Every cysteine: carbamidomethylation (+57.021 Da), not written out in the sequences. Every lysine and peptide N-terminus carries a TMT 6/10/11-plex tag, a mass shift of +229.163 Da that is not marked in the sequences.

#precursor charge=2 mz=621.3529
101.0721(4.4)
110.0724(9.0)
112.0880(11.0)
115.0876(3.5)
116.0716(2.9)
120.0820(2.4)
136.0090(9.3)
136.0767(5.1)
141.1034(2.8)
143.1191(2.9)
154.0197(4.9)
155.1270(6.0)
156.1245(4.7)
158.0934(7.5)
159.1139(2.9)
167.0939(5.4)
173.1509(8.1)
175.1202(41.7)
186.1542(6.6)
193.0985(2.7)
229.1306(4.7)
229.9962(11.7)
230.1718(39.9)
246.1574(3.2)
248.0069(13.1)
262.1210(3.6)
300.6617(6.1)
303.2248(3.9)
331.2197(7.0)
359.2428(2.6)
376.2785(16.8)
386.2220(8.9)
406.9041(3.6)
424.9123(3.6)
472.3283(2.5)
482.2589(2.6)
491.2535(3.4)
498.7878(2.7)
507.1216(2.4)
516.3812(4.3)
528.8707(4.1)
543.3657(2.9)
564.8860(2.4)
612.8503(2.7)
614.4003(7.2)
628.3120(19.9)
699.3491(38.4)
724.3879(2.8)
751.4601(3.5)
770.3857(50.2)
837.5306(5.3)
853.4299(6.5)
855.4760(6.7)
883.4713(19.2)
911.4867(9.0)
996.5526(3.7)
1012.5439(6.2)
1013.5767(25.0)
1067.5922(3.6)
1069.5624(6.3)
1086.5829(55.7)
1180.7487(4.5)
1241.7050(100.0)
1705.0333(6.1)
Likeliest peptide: TCHAAIIAR (confident)
Mods: only the fixed ones
Elemental formula: C50[13C]4H93N16[15N]O14S
Calculated mass: 1240.6913 Da
Precursor mass error: -0.1 ppm
Cleavages seen: 8 of 8
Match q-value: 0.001
Organism: Cupriavidus necator
Measured neutral mass: 1240.691 Da
Order taken from the database: none
Interpreted peaks: {"175.1202": "y1", "246.1574": "y2", "359.2428": "y3", "472.3283": "y4", "543.3657": "y5", "614.4003": "y6", "751.4601": "y7", "911.4867": "y8", "331.2197": "b1", "491.2535": "b2", "628.3120": "b3", "699.3491": "b4", "770.3857": "b5", "883.4713": "b6", "996.5526": "b7", "1067.5922": "b8", "158.0934": "y1-NH3", "229.1306": "y2-NH3", "303.2248": "a1", "855.4760": "a6", "1241.7050": "p", "110.0724": "imm(H)", "112.0880": "imm(R-NH3)", "230.1718": "whole tag"}

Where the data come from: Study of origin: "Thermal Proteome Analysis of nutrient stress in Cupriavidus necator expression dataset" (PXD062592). Sample: Cupriavidus necator H16. Sample conditions: strain: H16; material: cells. Protease for the digest: trypsin. Data were collected on Q Exactive. Fragment peaks have been charge-reduced to 1+ wherever their charge could be determined.